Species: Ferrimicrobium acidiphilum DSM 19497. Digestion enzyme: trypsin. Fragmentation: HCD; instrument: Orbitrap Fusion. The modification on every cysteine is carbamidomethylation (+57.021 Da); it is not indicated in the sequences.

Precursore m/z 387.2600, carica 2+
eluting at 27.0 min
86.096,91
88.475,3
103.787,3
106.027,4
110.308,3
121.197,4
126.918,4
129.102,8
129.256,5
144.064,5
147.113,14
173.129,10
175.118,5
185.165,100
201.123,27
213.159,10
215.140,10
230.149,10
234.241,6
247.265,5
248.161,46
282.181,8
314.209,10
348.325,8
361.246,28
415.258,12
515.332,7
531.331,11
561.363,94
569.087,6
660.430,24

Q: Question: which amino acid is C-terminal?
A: Lysine [K].

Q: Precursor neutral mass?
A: 772.505 Da = 2 × (m/z − 1.00728).

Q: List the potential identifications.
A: LVSLLTK
Chance of being right: 99%

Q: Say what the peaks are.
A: 86.096 (imm. L/I), 129.102 (y1-H2O), 147.113 (y1), 173.129 (internal-SL-CO), 185.165 (a2), 201.123 (internal-SL), 213.159 (b2), 215.140 (internal-LT), 230.149 (y2-H2O), 248.161 (y2), 282.181 (b3-H2O), 314.209 (internal-SLL), 361.246 (y3), 415.258 (internal-SLLT), 561.363 (y5), 660.430 (y6)

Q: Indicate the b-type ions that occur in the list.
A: b2.

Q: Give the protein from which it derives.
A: AI-2 transport protein TqsA (tqsA, A0A0D8FUB6), residues 119 to 125.